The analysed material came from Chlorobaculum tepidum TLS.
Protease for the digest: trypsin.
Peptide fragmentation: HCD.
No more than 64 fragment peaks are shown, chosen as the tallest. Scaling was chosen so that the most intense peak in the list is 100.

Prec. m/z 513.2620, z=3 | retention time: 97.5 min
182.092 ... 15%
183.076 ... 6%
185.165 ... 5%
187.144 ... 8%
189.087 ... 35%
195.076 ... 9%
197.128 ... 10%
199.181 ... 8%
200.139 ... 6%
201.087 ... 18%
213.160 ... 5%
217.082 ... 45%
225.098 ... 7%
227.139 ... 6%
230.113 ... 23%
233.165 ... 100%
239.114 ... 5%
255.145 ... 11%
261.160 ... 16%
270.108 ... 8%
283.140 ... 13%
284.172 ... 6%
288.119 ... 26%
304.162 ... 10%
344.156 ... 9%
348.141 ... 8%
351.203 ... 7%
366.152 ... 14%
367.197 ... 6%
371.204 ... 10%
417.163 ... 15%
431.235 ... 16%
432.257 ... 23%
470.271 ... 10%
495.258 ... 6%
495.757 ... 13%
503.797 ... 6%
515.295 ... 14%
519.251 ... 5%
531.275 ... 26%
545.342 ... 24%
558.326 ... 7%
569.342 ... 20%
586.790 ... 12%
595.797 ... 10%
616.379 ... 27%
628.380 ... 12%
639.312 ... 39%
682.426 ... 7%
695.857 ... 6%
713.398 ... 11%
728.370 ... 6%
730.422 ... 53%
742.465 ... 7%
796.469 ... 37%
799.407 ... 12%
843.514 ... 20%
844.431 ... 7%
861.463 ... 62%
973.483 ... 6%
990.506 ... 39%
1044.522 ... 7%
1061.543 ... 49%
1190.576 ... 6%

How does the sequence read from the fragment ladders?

Given a precursor m/z of 513.2620 and a charge of 3+, the neutral mass equals 1536.764 Da.

y ladder (C-terminus first), start = water + proton (19.018):
y2 304.162: +285.144 = possibly E + R, or V + W (order not shown)
y3 432.257: +128.095 = K
y4 545.342: +113.085 = L/I
y5 616.379: +71.037 = A
y6 730.422: +114.043 = N
y7 861.463: +131.041 = M
y8 990.506: +129.043 = E
y9 1061.543: +71.037 = A
y10 1190.576: +129.033 = E
From the end of the y ladder to the whole peptide (MH+): 347.20 = an unresolved gap

Reading, N- to C-terminus: <347.20>EAEMNALK<285.144> (unresolved stretches are given as masses). Any L could be I.

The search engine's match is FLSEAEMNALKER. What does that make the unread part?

- FLS: calculated 347.185, observed 347.20
- ER: calculated 285.144, observed 285.144
Its calculated mass is 1536.761 Da, and the precursor gives 1536.764.

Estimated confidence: 99%
Explained peaks: 233.165 a2, 861.463 y7, 730.422 y6, 1061.543 y9, 217.082 int. SE, 639.312 y11(2+), 990.506 y8, 189.087 int. SE-CO, 616.379 y5, 531.275 y9(2+), 288.119 int. SEA, 545.342 y4, 432.257 y3, 201.087 int. EA, 261.160 b2, 431.235 y7(2+), 417.163 int. SEAE, 495.757 y8(2+), 586.790 y10-H2O(2+), 713.398 y6-NH3, 304.162 y2, 595.797 y10(2+), 270.108 int. SEA-H2O, 1044.522 y9-NH3, 844.431 y7-NH3, 695.857 y12(2+), 1190.576 y10, 973.483 y8-NH3, 183.076 int. EA-H2O